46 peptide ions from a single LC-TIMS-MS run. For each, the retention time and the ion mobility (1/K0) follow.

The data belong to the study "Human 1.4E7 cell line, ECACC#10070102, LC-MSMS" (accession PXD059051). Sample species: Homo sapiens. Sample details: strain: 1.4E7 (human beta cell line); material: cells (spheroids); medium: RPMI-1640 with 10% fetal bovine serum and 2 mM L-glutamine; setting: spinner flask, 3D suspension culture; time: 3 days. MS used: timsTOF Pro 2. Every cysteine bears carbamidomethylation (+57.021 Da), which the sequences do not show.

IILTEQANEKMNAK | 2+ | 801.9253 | 15.7 min | 1.067
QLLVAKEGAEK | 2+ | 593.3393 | 10.3 min | 0.892
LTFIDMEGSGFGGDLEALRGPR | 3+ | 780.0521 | 39.8 min | 1.033
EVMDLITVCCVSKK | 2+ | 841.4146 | 29.6 min | 1.116
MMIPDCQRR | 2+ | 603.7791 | 13.1 min | 0.897
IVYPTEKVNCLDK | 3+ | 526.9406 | 18.9 min | 0.808
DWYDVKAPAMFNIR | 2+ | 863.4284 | 37.1 min | 1.095
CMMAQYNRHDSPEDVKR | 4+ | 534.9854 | 10.3 min | 0.801
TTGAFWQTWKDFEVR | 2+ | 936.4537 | 38.5 min | 1.177
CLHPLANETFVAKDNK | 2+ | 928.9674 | 17.0 min | 1.130
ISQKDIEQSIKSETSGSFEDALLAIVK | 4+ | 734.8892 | 42.2 min | 0.945
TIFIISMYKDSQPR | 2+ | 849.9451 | 34.1 min | 1.132
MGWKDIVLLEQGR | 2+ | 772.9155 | 36.5 min | 1.021
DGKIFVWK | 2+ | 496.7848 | 25.9 min | 0.816
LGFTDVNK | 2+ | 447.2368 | 17.6 min | 0.759
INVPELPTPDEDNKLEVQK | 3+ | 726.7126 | 30.2 min | 0.946
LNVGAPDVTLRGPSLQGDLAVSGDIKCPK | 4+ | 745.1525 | 32.3 min | 1.004
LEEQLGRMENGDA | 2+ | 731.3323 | 17.5 min | 0.965
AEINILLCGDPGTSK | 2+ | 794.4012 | 32.8 min | 1.018
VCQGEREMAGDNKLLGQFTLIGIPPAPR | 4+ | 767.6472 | 37.7 min | 0.979
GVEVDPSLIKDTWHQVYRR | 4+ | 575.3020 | 32.5 min | 0.813
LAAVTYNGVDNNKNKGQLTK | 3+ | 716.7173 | 12.8 min | 0.912
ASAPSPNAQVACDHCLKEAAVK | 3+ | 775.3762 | 14.1 min | 0.915
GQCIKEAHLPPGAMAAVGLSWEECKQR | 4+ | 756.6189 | 30.7 min | 1.036
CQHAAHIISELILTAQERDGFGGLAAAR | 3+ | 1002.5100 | 39.1 min | 1.180
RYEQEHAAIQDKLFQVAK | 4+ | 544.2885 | 22.3 min | 0.828
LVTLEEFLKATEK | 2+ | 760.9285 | 39.9 min | 1.053
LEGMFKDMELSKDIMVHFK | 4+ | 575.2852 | 36.6 min | 0.801
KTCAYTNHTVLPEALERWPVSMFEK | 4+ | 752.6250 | 36.8 min | 0.991
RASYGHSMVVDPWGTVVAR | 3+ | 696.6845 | 28.7 min | 0.876
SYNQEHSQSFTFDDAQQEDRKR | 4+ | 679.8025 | 13.9 min | 0.868
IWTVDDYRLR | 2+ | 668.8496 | 28.5 min | 0.976
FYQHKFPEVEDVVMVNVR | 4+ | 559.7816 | 32.3 min | 0.825
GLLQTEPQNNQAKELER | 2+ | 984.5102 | 18.1 min | 1.150
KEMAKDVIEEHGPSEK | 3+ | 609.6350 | 9.5 min | 0.780
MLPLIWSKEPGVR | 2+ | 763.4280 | 33.8 min | 1.052
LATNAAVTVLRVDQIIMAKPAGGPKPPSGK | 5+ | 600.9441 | 35.6 min | 0.940
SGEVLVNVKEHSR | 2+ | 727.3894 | 10.8 min | 1.005
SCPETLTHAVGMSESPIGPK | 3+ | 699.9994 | 25.2 min | 0.945
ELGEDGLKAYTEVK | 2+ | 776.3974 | 23.2 min | 1.095
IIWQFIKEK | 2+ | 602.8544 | 31.5 min | 0.918
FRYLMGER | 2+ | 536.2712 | 18.5 min | 0.867
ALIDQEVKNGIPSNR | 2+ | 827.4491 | 20.8 min | 1.068
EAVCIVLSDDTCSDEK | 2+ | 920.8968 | 25.6 min | 1.107
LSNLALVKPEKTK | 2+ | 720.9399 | 14.8 min | 1.050
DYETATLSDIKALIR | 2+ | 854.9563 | 41.0 min | 1.155